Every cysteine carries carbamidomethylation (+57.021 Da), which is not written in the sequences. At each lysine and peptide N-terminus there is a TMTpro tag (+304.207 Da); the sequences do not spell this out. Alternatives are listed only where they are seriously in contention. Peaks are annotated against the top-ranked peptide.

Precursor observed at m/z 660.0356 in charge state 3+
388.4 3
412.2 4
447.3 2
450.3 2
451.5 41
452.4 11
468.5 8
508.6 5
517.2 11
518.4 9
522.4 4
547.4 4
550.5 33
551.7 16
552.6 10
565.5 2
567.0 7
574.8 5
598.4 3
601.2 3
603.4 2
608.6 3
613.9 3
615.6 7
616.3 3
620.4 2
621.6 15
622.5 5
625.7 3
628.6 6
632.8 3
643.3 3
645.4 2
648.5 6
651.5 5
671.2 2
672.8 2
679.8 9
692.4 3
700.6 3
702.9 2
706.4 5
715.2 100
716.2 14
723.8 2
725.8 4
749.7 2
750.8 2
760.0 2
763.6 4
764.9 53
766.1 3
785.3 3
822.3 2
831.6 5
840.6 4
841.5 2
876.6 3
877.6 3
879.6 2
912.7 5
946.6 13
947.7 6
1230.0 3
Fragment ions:
715.2,b11^2+
764.9,b12^2+
451.5,y1
550.5,y2
621.6,y3
946.6,b7
452.4,y1 iso1
517.2,y6^2+
679.8,b10^2+
468.5,y5^2+
947.7,b7 iso1
622.5,y3 iso1
831.6,b6
522.4,b8^2+
749.7,y4
447.3,b2
Ranking:
* AAAPSEDPWQAVK - 99%
PTMs: only the fixed ones
Monoisotopic mass: 1977.0817 Da
Precursor error: +1.7 ppm
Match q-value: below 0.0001
From protein: Histone-lysine N-methyltransferase, H3 lysine-36 specific (NSD1, Q96L73)
Position in protein: 2519-2531
Precursor neutral mass: 1977.085 Da
Stretches of unproven order: A1-A2, A3-E6

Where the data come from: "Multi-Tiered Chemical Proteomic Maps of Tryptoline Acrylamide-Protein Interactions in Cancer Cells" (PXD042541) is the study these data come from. In terms of species, the sample is from Homo sapiens. The study maps protein targets of stereochemically defined, alkyne-tagged tryptoline acrylamide electrophiles (stereoprobes) in human cancer cells. It combines protein-directed and cysteine-directed activity-based protein profiling of compound-treated cells. Each run appears to combine several compound treatments in one multiplexed sample. Conditions of this sample: strain: Ramos; material: cells. Protease for the digest: trypsin. Fragmented by CID. Low-resolution MS/MS; allow 0.5 m/z on fragment masses.